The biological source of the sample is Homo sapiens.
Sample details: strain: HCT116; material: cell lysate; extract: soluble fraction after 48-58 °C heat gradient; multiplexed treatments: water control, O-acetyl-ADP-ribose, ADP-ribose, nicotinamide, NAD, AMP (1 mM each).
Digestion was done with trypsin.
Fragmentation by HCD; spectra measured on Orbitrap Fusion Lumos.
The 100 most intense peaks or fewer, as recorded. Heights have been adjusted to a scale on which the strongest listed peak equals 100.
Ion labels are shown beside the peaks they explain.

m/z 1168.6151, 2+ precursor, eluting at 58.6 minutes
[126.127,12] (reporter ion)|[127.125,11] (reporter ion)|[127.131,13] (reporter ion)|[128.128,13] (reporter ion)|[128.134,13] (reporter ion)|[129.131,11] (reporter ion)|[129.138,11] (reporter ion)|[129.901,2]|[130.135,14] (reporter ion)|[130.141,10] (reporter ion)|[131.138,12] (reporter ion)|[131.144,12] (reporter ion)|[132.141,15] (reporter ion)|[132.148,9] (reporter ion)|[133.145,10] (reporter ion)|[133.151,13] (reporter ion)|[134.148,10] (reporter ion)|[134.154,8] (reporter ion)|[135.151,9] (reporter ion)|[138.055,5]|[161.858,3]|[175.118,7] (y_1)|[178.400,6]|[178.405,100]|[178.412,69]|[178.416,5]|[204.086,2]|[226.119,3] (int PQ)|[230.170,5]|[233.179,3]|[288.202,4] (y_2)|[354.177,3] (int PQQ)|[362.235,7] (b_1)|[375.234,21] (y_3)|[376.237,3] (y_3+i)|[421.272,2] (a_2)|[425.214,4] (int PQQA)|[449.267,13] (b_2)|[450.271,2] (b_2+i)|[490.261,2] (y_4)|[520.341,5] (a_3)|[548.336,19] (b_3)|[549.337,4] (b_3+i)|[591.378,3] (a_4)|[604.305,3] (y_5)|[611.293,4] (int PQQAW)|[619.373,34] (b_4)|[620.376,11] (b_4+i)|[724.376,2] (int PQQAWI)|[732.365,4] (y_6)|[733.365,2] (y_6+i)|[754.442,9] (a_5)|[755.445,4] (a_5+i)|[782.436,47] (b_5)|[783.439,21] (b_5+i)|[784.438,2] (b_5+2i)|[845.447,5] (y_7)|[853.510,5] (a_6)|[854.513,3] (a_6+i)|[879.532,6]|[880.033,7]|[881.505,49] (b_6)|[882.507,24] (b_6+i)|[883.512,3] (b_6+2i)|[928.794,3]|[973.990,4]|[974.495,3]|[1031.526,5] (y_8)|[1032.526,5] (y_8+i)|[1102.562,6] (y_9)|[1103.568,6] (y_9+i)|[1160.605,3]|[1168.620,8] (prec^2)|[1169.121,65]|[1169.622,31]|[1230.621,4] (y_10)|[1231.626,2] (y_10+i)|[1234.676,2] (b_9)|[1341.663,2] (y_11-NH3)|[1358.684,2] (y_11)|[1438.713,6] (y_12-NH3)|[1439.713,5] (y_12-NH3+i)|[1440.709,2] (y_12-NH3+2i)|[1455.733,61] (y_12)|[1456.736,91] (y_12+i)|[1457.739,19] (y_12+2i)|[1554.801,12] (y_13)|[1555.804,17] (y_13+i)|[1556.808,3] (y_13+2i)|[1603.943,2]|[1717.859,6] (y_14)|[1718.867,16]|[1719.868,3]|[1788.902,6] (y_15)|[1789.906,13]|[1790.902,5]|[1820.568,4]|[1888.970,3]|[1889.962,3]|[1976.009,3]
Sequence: [+304.2071]-GSVAYVPQQAWIQNDSLR
Posterior probability: 99%
Modified residues: a TMTpro tag on the N-terminus
Calculated mass: 2335.2245 Da
Precursor error: -3.8 ppm
Matched intensity: 68%
Bonds covered: 17 of 17
Protein: Multidrug resistance-associated protein 1 (ABCC1, P33527)
Neutral mass: 2335.216 Da